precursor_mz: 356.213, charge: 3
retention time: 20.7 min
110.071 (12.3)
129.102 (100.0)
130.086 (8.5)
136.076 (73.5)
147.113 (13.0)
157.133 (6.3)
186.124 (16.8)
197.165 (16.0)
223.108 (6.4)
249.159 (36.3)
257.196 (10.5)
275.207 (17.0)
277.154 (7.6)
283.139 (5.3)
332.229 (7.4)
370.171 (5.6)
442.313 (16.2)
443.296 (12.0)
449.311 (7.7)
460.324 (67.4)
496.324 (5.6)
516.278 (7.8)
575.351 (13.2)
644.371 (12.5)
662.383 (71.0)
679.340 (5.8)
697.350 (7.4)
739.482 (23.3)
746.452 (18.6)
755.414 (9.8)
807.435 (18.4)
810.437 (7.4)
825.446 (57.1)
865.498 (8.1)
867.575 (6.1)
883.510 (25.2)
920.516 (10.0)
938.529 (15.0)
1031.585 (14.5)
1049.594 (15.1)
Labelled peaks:
y1 147.113
y2 275.207
y4 460.324
y5 575.351
y6 662.383
y7 825.446
y8 938.529
b8 920.516
y1-H2O 129.102
y1-NH3 130.086
y2-H2O 257.196
y4-H2O 442.313
y4-NH3 443.296
y6-H2O 644.371
y7-H2O 807.435
int. GK 186.124
int. LY-CO 249.159
int. LY 277.154
Y immonium 136.076
Best match: KLYSDGKKK (very strong, 99%)
Chemical formula: C48H83N13O14
Monoisotopic mass: 1065.6182 Da
Share of listed intensity explained: 72%
Bond coverage: 7 of 8
Source protein: Disintegrin and metalloproteinase domain-containing protein 10 (ADAM10, O14672)
Position in protein: 348-356
Protein's organism: Homo sapiens
Precursor neutral mass: 1065.617 Da

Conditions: Sample origin: Homo sapiens. Sample preparation did not include digestion with a protease. Analysis was carried out on Orbitrap Fusion Lumos.